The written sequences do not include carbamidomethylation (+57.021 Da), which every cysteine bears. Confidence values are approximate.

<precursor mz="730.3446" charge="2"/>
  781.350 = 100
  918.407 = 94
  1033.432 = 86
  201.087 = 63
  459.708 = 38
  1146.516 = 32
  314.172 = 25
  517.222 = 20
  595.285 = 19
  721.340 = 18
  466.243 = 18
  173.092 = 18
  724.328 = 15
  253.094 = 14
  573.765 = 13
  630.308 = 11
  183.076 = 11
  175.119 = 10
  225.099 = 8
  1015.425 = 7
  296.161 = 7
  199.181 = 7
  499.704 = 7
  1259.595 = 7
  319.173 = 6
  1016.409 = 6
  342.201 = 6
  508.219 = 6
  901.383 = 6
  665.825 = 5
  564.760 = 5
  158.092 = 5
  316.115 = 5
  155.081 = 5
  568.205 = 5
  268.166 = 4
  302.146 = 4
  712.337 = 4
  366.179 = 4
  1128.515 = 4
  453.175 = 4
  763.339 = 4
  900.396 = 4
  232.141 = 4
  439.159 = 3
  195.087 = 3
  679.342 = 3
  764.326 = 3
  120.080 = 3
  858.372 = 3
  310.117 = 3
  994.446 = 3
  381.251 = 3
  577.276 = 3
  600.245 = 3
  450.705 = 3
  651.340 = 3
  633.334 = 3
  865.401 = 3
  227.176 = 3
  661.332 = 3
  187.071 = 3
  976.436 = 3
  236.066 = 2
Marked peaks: 781.350 [y7] | 918.407 [y8] | 1033.432 [y9] | 201.087 [b2] | 459.708 [y8 2+] | 1146.516 [y10] | 314.172 [b3] | 517.222 [y9 2+] | 595.285 [y5] | 721.340 [prec-H2O 2+] | 466.243 [y4] | 173.092 [a2] | 724.328 [y6] | 253.094 [internal DH] | 573.765 [y10 2+] | 630.308 [y11 2+] | 183.076 [b2-H2O] | 175.119 [y1] | 225.099 [internal DH-CO] | 1015.425 [y9-H2O] | 296.161 [b3-H2O] | 199.181 [internal LI-CO] | 1259.595 [y11] | 319.173 [y3] | 1016.409 [y9-NH3] | 342.201 [internal LID] | 508.219 [y9-H2O 2+] | 901.383 [y8-NH3] | 665.825 [y12 2+] | 564.760 [y10-H2O 2+] | 158.092 [y1-NH3] | 316.115 [internal GEE] | 302.146 [y3-NH3] | 366.179 [internal IDH] | 1128.515 [y10-H2O] | 453.175 [internal HGEE] | 763.339 [y7-H2O] | 900.396 [y8-H2O] | 232.141 [y2] | 439.159 [internal DHGE] | 195.087 [internal HG] | 679.342 [b6] | 764.326 [y7-NH3] | 120.080 [immonium F] | 310.117 [internal DHG] | 994.446 [b9] | 577.276 [y5-H2O] | 450.705 [y8-H2O 2+] | 865.401 [b8] | 227.176 [internal LI] | 661.332 [b6-H2O] | 187.071 [internal GE] | 976.436 [b9-H2O]
Candidate sequences:
#1 EALIDHGEEFSGR, 0.99
Matched intensity: 95% | Bonds covered: 12 of 12 | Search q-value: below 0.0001 | Precursor neutral mass: 1458.675 Da | Order not fixed by the main ion series: none

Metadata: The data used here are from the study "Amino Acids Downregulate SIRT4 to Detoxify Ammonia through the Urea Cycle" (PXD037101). Sample organism: Mus musculus. Experimental condition: material: liver; extract: carbamyl-lysine peptide immunoenrichment. Digestion was done with trypsin. Fragmentation: HCD; instrument: Orbitrap Fusion Lumos.